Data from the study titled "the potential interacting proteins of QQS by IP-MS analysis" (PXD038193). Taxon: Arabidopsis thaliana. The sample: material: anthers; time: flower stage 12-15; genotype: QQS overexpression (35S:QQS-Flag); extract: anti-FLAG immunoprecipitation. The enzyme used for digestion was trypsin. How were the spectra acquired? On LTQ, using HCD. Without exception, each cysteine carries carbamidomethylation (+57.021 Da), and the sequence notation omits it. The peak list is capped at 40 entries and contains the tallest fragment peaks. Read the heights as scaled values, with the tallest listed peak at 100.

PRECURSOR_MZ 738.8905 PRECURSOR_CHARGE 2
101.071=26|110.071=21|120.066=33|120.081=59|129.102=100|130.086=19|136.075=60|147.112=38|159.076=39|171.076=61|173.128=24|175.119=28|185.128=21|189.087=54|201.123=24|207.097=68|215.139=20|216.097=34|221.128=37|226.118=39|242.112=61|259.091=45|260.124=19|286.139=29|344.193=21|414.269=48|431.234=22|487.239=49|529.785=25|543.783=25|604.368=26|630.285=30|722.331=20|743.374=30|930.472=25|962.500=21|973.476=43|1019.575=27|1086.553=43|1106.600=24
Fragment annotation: {"y2": 207.097, "immonium F": 120.081, "y2-H2O": 189.087, "b8²⁺": 487.239, "b8": 973.476, "b9": 1086.553, "b2": 216.097, "y1": 120.066, "int PQFQEI": 743.374, "int PQFQE": 630.285, "immonium Q": 101.071, "b9²⁺": 543.783, "b3": 344.193, "y3-H2O": 260.124}
Putative IDs: {"TNKPQFQEIIAST": "99%"}
Modified residues: none; Chemical formula: C65H105N17O22; Share of listed intensity explained: 37%; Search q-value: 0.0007